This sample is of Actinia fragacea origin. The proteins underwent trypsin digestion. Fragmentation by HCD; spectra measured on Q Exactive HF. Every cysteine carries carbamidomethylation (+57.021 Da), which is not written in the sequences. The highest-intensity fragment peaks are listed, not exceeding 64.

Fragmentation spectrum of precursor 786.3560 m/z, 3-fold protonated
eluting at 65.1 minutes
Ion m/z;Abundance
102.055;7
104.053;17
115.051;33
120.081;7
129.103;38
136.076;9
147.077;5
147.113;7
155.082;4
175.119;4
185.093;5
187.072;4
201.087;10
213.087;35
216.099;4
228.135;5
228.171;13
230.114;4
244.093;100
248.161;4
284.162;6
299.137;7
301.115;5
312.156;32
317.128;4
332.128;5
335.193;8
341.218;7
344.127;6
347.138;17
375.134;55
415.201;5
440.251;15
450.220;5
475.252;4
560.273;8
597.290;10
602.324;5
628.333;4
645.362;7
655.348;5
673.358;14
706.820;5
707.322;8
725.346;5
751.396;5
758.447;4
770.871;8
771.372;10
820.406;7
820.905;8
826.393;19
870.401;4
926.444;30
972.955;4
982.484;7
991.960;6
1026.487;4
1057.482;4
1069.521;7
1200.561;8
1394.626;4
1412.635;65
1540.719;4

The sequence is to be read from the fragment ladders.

Taking the precursor at m/z 786.3560 with its charge of 3+, we get a neutral mass of 2356.046 Da.

y ladder from the C-terminus, baseline water + proton = 19.018:
y1 147.113: +128.095 = K
y2 248.161: +101.048 = T
y3 335.193: +87.032 = S
y4 450.220: +115.027 = D
y5 597.290: +147.070 = F
y6 725.346: +128.056 = Q
y7 826.393: +101.047 = T
y 982.484: +156.091 = possibly R, or G + V
y 1069.521: +87.037 = S
y 1200.561: +131.040 = M
y 1412.635: +212.074 = possibly D + P
y 1540.719: +128.084 = K
Last y ion to whole peptide (MH+): 816.33 = an open gap

b fragments, read from the N-terminus, starting with one proton (1.007):
b 115.051: +114.044 = possibly N, or G + G
b 244.093: +129.042 = E
b 375.134: +131.041 = M

Given the precursor mass, the b ion at 375.134 and the y ion at 1540.719 break bonds that are 442.21 apart: an open gap

What the steps support is <114.044>EM<442.21>K<212.074>MS<156.091>TQFDSTK; they leave the rest open.

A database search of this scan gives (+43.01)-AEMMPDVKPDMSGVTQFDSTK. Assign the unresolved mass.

(+43.01)-A accounts for the 114.044 gap (calc. 114.043).
MPDV accounts for the 442.21 gap (calc. 442.189).
PD accounts for the 212.074 gap (calc. 212.080).
GV accounts for the 156.091 gap (calc. 156.090).
Peptide mass: 2356.039 Da (calculated).

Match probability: 0.90
Peak annotations:
102.055	E immonium
104.053	M immonium
115.051	b1
120.081	F immonium
129.103	y1-H2O
147.113	y1
185.093	internal PD-CO
213.087	internal PD
216.099	a2
228.171	internal VK
230.114	internal TQ
244.093	b2
248.161	y2
312.156	internal PDV
335.193	y3
344.127	internal MPD
347.138	a3
375.134	b3
440.251	internal PDVK
450.220	y4
597.290	y5
706.820	y13(2+)
707.322	y13(2+)+i
725.346	y6
770.871	y14(2+)
771.372	y14(2+)+i
820.406	y15(2+)
820.905	y15(2+)+i
826.393	y7
926.444	y17(2+)
982.484	y9
991.960	y18(2+)
1057.482	y19(2+)
1069.521	y10
1200.561	y11
1394.626	y13-H2O
1412.635	y13
1540.719	y14